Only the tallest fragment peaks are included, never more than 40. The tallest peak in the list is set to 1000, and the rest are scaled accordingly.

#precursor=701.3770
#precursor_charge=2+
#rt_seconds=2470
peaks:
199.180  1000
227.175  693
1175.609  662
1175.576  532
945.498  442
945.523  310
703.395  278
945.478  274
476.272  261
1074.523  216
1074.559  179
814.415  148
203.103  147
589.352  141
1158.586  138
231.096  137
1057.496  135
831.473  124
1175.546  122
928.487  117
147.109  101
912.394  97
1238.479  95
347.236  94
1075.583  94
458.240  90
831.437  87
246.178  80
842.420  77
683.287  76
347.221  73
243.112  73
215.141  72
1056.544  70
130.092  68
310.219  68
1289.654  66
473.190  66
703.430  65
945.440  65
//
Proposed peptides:
1) LLTENQNLETVK (near certain)
Modifications: none; Theoretical neutral mass: 1400.7511 Da; Precursor mass error: -8.3 ppm; Intensity explained: 63%; Bonds covered: 9 of 11; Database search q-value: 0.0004; Measured neutral mass: 1400.739 Da; Order taken from the database: V11-K12
Matched peaks: 199.180 (a2), 227.175 (b2), 1175.576 (y10), 945.498 (y8), 703.395 (y6), 476.272 (y4), 1074.559 (y9), 814.415 (y7-NH3), 203.103 (int. TE-CO), 589.352 (y5), 1158.586 (y10-NH3), 231.096 (int. TE), 1057.496 (y9-NH3), 831.473 (y7), 928.487 (y8-NH3), 347.236 (y3), 246.178 (y2), 215.141 (int. LT), 1056.544 (y9-H2O)

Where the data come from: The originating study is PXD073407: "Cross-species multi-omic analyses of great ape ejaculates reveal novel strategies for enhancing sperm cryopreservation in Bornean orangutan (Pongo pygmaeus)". Species in the dataset: Pan troglodytes and Pongo pygmaeus. Sample details: material: sperm cells. For digestion, trypsin was used. Note that the instrument was Orbitrap Fusion.